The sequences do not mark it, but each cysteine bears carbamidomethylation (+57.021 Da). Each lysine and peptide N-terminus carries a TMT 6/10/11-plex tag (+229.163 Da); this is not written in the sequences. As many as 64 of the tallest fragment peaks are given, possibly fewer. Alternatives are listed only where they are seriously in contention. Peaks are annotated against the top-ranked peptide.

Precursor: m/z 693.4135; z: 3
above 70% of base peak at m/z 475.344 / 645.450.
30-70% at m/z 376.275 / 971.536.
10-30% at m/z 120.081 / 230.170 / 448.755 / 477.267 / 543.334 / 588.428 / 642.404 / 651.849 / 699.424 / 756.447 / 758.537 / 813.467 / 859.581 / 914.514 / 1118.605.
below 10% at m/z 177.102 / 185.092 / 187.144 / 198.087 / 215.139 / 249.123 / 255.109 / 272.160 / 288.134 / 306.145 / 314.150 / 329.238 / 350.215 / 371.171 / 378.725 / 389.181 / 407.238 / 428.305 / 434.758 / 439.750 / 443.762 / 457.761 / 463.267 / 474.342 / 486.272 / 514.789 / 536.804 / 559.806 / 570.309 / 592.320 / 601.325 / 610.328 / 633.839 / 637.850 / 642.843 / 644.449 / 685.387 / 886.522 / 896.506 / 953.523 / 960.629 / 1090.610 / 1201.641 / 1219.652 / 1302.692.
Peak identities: 376.275 [y(1)]; 475.344 [y(2)]; 588.428 [y(3)]; 645.450 [y(4)]; 758.537 [y(5)]; 859.581 [y(6)]; 960.629 [y(7)]; 329.238 [b(1)]; 428.305 [b(2)]; 543.334 [b(3)]; 642.404 [b(4)]; 699.424 [b(5)]; 756.447 [b(6)]; 813.467 [b(7)]; 914.514 [b(8)]; 971.536 [b(9)]; 1118.605 [b(10)]; 1219.652 [b(11)]; 896.506 [b(8)-H2O]; 953.523 [b(9)-H2O]; 1201.641 [b(11)-H2O]; 1302.692 [b(12)-H2O]; 886.522 [a(8)]; 1090.610 [a(10)]; 187.144 [TL-CO internal]; 215.139 [TL internal]; 249.123 [FT internal]; 272.160 [TLG internal]; 288.134 [TGF-H2O internal]; 306.145 [TGF internal]; 120.081 [Imm-F]; 230.170 [whole tag]
Hits:
1. VVDVGGGTGFTTLGIVK: confident
Modifications: only the fixed ones
Elemental formula: C89[13C]8H162N20[15N]2O27
Calculated monoisotopic mass: 2077.2189 Da
Share of listed intensity explained: 75%
Observed mass: 2077.219 Da

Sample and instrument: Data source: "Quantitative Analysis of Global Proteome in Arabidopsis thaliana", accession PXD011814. The biological material was derived from Arabidopsis thaliana. Experimental condition: material: seedling. Proteolysis: trypsin. Setup: Q Exactive, HCD.